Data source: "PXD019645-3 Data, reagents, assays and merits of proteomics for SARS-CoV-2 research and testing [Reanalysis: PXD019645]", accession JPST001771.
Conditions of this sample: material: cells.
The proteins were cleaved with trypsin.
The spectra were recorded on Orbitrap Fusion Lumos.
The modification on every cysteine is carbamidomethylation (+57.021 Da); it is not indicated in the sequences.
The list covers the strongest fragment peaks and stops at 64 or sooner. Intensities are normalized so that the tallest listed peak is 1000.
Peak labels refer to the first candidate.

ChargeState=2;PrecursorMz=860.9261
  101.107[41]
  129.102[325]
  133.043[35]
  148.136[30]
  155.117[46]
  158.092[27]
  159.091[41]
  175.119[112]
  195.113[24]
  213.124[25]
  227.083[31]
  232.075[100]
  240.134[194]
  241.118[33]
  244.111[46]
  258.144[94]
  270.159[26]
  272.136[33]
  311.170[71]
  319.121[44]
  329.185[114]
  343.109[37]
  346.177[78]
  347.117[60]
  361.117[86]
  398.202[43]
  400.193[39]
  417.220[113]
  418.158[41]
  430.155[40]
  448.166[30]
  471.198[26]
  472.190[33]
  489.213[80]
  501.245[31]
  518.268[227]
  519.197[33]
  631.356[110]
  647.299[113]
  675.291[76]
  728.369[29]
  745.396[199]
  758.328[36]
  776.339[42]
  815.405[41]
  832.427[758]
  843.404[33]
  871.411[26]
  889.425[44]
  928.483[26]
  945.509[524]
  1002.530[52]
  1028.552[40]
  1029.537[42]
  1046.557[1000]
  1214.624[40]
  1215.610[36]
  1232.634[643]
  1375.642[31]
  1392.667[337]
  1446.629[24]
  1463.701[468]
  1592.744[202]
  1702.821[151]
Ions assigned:
101.107 → a1
133.043 → immonium C(cam)
158.092 → y1-NH3
159.091 → immonium W
175.119 → y1
232.075 → int(AC)
240.134 → b2-H2O
241.118 → b2-NH3
258.144 → b2
272.136 → y2-NH3
311.170 → b3-H2O
319.121 → int(CW-CO)
329.185 → b3
343.109 → int(EAC-H2O)
347.117 → int(CW)
361.117 → int(EAC)
400.193 → y4-NH3
417.220 → y4
430.155 → int(CWT-H2O)
448.166 → int(CWT)
471.198 → b4-H2O
472.190 → b4-NH3
489.213 → b4
501.245 → y5-NH3
518.268 → y5
631.356 → y6
647.299 → a5
675.291 → b5
728.369 → y7-NH3
745.396 → y7
758.328 → b6-H2O
776.339 → b6
815.405 → y8-NH3
832.427 → y8
871.411 → b7-H2O
889.425 → b7
928.483 → y9-NH3
945.509 → y9
1028.552 → y10-H2O
1029.537 → y10-NH3
1046.557 → y10
1214.624 → y11-H2O
1215.610 → y11-NH3
1232.634 → y11
1392.667 → y12
1463.701 → y13
1592.744 → y14
Candidates:
#1 KEACWTISNITAGNR (99%)
Theoretical neutral mass: 1719.8363 Da; Precursor error: +0.8 ppm; Intensity explained: 86%; Backbone bonds with an ion: 12 of 14; Neutral mass: 1719.838 Da; Residues whose order the peaks leave open: A12-N14